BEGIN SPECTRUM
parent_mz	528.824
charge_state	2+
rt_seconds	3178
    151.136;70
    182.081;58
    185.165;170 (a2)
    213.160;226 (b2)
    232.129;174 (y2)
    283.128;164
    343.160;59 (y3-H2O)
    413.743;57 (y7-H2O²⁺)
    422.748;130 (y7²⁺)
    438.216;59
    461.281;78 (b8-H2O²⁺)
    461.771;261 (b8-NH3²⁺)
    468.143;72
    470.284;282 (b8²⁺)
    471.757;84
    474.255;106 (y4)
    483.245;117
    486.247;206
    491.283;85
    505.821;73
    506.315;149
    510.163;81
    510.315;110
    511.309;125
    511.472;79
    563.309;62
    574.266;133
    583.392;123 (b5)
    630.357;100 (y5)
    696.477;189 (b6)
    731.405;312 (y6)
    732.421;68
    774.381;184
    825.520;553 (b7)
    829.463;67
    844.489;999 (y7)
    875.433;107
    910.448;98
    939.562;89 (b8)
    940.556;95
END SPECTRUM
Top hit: VLLTRLENV (0.99)
Mods: none
Formula: C47H85N13O14
Calculated monoisotopic mass: 1055.6339 Da
Explained intensity: 62%
Bond coverage: 7 of 8
Species: Homo sapiens
Precursor neutral mass: 1055.633 Da
Order taken from the database: V1-L2

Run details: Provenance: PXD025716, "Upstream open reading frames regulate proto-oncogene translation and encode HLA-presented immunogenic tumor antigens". Source organism: Homo sapiens. Immunopeptidome study searching for HLA class I ligands derived from upstream open reading frames (uORFs) in malignant and benign tissues to find tumor-associated antigens. This deposit holds only benign CD34-enriched hematopoietic progenitor cells from five donors, each measured in 3 to 5 technical replicate injections. Recorded for this sample: material: CD34-enriched hematopoietic progenitor cells from mobilized blood; clinical group: benign (no hematological malignancy); extract: HLA class I peptides (W6/32 immunoaffinity); method: nano-LC-MS/MS, Orbitrap Fusion Lumos, CID, positive. Proteolytic digestion was not part of the sample preparation. Fragmentation by CID.